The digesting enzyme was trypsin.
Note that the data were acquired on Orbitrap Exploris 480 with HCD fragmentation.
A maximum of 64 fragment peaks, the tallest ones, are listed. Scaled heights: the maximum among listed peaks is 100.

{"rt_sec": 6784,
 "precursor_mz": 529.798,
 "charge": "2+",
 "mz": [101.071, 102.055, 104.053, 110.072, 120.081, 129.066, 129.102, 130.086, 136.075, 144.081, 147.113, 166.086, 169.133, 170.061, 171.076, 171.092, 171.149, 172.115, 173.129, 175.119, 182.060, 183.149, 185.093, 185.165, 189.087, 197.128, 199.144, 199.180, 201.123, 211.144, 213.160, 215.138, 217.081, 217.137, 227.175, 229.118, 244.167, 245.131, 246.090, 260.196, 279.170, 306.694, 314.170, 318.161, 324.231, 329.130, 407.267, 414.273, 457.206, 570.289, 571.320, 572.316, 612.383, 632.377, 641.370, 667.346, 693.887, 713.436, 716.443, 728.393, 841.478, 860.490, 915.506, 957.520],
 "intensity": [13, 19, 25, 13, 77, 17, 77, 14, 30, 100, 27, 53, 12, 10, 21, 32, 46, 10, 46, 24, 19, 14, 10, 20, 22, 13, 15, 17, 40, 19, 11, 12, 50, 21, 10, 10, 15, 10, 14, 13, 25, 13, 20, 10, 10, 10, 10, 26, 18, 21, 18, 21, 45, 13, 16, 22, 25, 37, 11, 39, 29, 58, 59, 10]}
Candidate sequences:
  AANAEIPIIF: more likely than not, 75%
  none of these: less likely, 25%
Observed mass: 1057.581 Da
Peak annotations:
imm(E) 102.055
imm(F) 120.081
y1 166.086
y2 279.170
b5 457.206
b6 570.289
b7 667.346
y6-H2O 713.436